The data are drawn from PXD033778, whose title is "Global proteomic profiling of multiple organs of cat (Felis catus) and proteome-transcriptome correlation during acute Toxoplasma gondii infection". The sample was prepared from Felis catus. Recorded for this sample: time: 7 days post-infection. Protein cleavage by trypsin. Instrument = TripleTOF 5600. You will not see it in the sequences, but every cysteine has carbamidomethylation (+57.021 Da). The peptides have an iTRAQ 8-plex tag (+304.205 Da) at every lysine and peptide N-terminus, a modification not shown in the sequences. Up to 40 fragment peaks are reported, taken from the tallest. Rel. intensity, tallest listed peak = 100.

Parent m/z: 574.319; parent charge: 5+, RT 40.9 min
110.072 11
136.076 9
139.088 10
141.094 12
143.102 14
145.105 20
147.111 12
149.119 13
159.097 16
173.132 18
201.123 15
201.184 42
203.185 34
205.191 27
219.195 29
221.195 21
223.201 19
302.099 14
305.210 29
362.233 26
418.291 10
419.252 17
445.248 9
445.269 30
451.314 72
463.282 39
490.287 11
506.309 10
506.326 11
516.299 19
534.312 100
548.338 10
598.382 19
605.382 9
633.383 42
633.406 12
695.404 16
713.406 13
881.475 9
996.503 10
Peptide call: GTAVVNGEFKDLSLDDFK 0.90
Modified residues: only the fixed ones
Formula: C108[13C]21H207N30[15N]3O39
Calculated mass: 2866.5845 Da
Source protein: Thioredoxin-dependent peroxide reductase, mitochondrial (PRDX3, A0ABI7WRS3)
Protein positions: 75-92
Taxon: Felis catus
Observed mass: 2866.559 Da
Order not fixed by the main ion series: V5-D15
Annotation: {"internal-LS": 201.123, "tag ion": 305.210, "b1": 362.233, "b2-H2O": 445.269, "y1": 451.314, "b2": 463.282, "a3": 506.326, "b3-H2O": 516.299, "b3": 534.312, "y2": 598.382, "b4": 633.383, "y3-H2O": 695.404, "y3": 713.406}